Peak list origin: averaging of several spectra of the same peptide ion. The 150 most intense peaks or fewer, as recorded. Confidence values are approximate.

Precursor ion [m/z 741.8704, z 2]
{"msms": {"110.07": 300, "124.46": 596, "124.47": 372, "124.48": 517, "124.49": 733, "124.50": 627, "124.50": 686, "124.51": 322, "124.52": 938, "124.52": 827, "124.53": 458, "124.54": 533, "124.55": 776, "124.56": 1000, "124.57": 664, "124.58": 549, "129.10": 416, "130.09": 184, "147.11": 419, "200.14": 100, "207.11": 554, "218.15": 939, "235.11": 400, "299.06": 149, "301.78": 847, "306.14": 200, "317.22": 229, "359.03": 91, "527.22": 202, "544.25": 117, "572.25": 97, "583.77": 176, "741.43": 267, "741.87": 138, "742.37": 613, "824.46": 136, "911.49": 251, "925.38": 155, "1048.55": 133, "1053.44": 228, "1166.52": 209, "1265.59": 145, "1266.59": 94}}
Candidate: SFAEHSHEQLVAK
Certainty: 0.99
Mods: none
Matched intensity: 33%
Bonds covered: 10 of 12
Organism: Escherichia coli
Stretches of unproven order: S1-F2, H7-E8
Fragment matches: 218.15 = y2, 207.11 = a2, 147.11 = y1, 129.10 = y1-H2O, 235.11 = b2, 110.07 = immonium H, 911.49 = y8, 317.22 = y3, 1053.44 = b9, 1166.52 = b10, 527.22 = b9++, 306.14 = b3, 130.09 = y1-NH3, 583.77 = b10++, 925.38 = b8, 1265.59 = b11, 741.87 = p++, 824.46 = y7, 1048.55 = y9, 544.25 = a5, 200.14 = y2-H2O, 572.25 = b5, 1266.59 = b11 13C

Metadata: Sample from Escherichia coli. Fragmentation by HCD.